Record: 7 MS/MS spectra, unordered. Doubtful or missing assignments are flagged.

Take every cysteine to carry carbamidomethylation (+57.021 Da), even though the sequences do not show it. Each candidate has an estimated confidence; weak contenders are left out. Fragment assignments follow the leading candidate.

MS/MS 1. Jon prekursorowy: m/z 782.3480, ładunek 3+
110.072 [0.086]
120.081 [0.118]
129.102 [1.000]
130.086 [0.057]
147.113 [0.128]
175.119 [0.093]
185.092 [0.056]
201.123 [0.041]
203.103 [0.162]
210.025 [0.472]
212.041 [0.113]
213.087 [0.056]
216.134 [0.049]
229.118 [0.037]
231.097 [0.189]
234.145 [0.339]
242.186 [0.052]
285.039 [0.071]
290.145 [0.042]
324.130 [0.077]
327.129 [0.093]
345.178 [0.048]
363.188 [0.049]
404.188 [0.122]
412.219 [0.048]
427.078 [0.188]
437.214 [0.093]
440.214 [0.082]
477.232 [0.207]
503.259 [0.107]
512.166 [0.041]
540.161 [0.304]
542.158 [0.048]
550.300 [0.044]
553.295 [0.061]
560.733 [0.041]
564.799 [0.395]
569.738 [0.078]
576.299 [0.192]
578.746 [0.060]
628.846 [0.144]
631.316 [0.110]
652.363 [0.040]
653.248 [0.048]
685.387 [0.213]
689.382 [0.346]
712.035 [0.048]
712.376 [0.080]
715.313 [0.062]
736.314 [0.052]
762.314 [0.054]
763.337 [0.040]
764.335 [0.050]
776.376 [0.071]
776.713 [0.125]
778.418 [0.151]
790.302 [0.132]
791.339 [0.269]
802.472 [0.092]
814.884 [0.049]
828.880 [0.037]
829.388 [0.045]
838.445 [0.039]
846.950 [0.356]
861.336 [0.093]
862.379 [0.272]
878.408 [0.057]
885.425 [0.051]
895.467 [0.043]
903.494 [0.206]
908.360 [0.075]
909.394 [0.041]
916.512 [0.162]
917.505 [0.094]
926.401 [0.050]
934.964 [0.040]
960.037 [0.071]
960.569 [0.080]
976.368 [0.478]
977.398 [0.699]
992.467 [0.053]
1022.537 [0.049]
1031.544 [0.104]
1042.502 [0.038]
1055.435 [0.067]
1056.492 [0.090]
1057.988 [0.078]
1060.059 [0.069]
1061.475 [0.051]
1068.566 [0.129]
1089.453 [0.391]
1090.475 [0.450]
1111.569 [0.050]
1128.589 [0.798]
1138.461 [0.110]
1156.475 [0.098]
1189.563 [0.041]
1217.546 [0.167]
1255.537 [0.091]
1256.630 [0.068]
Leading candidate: unassigned

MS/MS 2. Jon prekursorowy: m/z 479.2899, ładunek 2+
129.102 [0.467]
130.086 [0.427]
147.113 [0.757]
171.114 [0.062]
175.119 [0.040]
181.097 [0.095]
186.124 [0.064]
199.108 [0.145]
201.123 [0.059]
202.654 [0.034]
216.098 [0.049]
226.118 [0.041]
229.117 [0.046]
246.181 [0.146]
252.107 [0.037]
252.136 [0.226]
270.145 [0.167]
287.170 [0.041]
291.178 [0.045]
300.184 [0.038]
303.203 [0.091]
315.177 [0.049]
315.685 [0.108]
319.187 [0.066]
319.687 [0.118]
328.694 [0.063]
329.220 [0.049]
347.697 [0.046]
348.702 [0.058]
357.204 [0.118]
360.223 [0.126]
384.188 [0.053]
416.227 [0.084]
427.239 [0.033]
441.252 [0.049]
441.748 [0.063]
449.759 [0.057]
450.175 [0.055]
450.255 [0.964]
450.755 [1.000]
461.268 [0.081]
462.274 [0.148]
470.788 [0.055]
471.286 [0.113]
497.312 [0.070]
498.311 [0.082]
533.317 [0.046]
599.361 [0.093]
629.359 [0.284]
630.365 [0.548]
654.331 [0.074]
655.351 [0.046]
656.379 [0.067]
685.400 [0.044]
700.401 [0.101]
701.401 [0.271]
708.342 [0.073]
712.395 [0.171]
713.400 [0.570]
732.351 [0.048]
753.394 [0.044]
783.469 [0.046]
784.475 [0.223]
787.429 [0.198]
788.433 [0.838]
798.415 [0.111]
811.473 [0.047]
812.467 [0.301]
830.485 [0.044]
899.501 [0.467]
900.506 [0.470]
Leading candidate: unknown

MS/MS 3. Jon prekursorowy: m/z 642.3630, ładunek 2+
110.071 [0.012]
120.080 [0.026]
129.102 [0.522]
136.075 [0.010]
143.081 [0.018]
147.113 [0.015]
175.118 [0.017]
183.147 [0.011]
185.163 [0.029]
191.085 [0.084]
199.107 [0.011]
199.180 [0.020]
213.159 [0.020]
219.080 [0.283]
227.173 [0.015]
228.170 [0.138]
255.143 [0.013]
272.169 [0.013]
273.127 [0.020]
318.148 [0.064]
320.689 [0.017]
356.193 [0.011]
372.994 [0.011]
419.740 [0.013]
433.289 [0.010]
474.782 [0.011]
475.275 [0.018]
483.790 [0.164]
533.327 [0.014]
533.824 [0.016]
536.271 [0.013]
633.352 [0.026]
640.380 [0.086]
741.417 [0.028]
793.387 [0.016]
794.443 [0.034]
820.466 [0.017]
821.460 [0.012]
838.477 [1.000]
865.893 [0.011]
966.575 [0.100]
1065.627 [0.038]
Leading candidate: no reliable match

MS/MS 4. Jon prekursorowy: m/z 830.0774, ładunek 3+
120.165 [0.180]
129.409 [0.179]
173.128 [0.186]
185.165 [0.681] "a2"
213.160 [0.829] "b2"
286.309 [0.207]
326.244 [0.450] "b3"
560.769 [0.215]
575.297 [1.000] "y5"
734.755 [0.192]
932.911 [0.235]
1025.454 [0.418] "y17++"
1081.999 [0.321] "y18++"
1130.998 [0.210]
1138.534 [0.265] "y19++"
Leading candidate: IVLLWVNNHFNDFEGDPAMTR (0.60)

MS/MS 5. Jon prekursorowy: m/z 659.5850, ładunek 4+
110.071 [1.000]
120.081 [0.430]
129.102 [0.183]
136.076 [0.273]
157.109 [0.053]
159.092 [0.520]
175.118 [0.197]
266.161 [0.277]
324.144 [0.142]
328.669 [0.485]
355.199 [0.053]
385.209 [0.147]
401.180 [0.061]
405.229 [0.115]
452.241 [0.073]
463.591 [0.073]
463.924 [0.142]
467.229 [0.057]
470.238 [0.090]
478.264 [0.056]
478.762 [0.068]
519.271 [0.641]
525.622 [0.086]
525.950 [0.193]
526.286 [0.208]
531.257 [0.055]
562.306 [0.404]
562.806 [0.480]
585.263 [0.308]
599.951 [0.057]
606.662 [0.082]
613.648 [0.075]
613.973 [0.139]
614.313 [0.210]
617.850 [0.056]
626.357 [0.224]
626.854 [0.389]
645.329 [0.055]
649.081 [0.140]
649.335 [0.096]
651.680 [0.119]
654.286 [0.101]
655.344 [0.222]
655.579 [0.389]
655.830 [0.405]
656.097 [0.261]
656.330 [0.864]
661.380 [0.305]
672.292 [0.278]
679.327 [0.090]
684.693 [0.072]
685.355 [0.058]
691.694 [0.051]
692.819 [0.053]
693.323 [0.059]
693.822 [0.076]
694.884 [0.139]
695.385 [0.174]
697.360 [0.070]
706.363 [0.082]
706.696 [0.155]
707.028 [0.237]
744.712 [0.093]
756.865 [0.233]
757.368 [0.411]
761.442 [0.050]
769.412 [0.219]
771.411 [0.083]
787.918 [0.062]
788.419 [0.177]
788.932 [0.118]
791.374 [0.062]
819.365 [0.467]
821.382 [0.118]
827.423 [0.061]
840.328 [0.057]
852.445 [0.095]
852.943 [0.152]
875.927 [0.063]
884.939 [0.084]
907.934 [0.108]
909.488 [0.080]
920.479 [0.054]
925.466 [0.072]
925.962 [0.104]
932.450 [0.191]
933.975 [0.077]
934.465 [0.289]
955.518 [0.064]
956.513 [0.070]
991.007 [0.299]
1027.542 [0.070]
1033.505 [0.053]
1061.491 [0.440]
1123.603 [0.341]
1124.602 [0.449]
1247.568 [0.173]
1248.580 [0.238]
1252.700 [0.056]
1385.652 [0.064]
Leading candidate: no peptide assigned

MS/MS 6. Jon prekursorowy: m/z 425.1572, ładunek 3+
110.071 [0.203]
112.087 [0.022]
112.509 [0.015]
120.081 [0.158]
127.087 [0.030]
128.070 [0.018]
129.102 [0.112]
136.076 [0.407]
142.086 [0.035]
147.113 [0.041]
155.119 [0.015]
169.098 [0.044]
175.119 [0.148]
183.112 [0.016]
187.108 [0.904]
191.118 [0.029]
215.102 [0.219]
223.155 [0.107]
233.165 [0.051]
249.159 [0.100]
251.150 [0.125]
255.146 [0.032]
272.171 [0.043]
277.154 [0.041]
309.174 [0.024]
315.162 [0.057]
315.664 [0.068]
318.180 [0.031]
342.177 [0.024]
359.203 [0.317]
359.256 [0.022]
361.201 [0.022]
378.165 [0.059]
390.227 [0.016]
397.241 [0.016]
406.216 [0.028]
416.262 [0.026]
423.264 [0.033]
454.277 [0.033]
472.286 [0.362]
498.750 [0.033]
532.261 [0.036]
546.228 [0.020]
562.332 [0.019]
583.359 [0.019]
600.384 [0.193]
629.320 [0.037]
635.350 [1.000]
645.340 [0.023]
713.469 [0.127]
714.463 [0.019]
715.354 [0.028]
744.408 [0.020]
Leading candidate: not identified

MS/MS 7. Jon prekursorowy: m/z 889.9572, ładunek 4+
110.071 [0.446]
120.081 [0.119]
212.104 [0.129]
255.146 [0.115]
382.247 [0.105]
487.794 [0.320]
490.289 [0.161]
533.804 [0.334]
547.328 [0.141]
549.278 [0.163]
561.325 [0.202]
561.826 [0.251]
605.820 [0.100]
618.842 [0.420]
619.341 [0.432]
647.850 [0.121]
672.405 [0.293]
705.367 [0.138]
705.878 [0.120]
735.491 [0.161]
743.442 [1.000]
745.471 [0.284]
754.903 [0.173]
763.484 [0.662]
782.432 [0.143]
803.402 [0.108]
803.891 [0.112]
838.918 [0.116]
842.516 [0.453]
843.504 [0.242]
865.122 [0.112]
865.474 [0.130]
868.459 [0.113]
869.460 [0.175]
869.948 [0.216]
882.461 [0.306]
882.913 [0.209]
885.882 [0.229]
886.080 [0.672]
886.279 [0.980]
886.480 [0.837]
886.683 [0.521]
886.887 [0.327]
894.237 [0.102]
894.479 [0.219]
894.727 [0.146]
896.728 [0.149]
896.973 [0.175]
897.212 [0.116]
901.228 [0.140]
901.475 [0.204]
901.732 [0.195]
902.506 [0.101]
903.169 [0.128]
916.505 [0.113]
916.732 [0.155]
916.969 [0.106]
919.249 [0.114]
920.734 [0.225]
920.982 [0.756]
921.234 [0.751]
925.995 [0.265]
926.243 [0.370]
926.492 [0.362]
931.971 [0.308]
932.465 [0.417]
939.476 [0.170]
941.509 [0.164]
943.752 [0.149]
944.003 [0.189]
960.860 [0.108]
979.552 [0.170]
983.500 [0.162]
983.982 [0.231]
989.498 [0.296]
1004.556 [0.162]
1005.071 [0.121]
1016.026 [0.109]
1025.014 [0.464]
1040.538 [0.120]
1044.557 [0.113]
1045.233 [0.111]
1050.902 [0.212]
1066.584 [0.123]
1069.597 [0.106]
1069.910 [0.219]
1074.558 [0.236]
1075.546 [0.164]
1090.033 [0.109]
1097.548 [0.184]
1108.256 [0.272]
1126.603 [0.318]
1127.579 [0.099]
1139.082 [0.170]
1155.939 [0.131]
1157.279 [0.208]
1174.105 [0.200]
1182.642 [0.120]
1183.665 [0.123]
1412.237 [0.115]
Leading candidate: no peptide assigned

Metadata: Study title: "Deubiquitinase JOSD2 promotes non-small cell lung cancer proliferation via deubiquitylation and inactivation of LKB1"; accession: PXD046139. The specimen is from Homo sapiens. 293FT/293T cells expressing JOSD2-HA or JOSD2-SBP (or vector); NP40/RIPA lysis; HA-bead or streptavidin pull-down; on-bead trypsin digestion; LC-MS/MS on a Q Exactive Plus. Conditions of this sample: material: cell lysate affinity pull-down. Protease: trypsin. Peptides were fragmented with HCD and the spectra were recorded on Q Exactive Plus.